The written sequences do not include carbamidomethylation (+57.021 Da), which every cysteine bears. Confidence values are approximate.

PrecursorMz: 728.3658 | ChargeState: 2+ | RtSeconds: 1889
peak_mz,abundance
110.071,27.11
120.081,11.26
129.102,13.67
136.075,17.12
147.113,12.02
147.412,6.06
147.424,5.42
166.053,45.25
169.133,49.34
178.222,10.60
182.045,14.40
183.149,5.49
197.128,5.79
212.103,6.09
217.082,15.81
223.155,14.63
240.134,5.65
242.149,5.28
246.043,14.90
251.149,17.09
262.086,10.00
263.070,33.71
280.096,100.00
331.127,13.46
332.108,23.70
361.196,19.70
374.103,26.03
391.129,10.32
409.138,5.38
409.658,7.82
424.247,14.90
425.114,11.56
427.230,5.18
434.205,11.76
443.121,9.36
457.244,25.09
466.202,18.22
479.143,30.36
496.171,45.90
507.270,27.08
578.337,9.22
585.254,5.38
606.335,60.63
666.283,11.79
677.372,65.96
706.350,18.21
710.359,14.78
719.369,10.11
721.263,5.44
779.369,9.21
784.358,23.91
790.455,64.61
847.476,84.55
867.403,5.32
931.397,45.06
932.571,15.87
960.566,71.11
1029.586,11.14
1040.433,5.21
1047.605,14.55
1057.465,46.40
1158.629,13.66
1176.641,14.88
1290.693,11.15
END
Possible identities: {"HIQQVALGISENM(ox)": "99%"}
Calculated monoisotopic mass: 1454.7188 Da | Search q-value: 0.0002 | Precursor neutral mass: 1454.717 Da | Specificity: one end was not made by the enzyme
Peak assignments: y(1) +M(ox) 166.05, y(2) +N 280.10, y(3) +E 409.14, y(4) +S 496.17, y(6) +GI 666.28, y(7) +L 779.37, b(2) +HI 251.15, b(4) +QQ 507.27, b(5) +V 606.34, b(6) +A 677.37, b(7) +L 790.46, b(8) +G 847.48, b(8)++ 424.25, b(9) +I 960.57, b(10) +S 1047.61, b(11) +E 1176.64, b(12) +N 1290.69, y(2)-H2O 262.09, y(2)-NH3 263.07, y(3)-H2O 391.13, y(4)-NH3 479.14, b(3)-H2O 361.20, b(10)-H2O 1029.59, b(11)-H2O 1158.63, a(2) 223.16, a(5) 578.34, a(9) 932.57, p-H2O++ 719.37, internal SE 217.08, internal IQ 242.15, internal SEN 331.13, internal QQVA 427.23, immonium H 110.07

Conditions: The sample: run type: standard; material: synthetic tryptic peptide pool. Mass spectrometer Orbitrap Fusion ETD, fragmentation HCD. The sample consists of synthetic peptides.